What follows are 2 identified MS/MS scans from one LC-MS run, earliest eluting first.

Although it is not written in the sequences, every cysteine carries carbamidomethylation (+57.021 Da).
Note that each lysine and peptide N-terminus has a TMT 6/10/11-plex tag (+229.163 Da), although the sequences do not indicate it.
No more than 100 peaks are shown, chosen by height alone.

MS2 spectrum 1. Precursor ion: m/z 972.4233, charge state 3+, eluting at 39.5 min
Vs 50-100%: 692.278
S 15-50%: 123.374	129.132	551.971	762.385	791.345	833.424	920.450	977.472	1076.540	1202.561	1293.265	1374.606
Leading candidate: MICAGASGVSSCMGDSGGPLVCENNR
Est. probability: 90%
Mods: only the fixed ones
Calculated mass: 2914.2703 Da
Bonds covered: 9 of 25
Specificity: one end was not made by the enzyme
Order not fixed by the main ion series: M1-G5, S10-M13, G14-D15, S16-L20, C22-R26
Assigned peaks:
692.28 → y5
1202.56 → y11
977.47 → b8
833.42 → b6
1076.54 → b9
1374.61 → y13
920.45 → b7
762.39 → b5
129.13 → reporter ion
791.35 → y6

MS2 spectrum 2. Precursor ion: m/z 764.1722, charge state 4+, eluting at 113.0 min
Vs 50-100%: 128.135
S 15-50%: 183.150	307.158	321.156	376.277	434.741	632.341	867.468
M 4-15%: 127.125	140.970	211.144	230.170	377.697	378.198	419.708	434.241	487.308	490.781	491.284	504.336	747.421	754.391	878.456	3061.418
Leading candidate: HNCLLLVDSVASLGAAPLLMDQQK via the M+2 peak
Est. probability: 90%
Mods: only the fixed ones
Calculated mass: 3050.6662 Da
Bonds covered: 8 of 23
Order not fixed by the main ion series: H1-C3, V7-L19, D21-Q22
Assigned peaks:
128.14 → reporter ion
376.28 → y1
867.47 → b5
434.74 → b5++ M+1
183.15 → internal PL-CO
632.34 → b9-H2O++
321.16 → b3++
230.17 → whole tag
377.70 → b4++
490.78 → b6++
434.24 → b5++
504.34 → y2
127.13 → reporter ion
754.39 → b4
878.46 → y5
747.42 → y4
491.28 → b6++ M+1
211.14 → internal PL
378.20 → b4++ M+1
487.31 → y2-NH3

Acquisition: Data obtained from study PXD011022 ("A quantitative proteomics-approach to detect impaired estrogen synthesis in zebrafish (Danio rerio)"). The sample derives from Danio rerio. Sample conditions: material: liver; time: 21 days exposure. The peptides result from digestion with trypsin. The mass spectrometer was Q Exactive.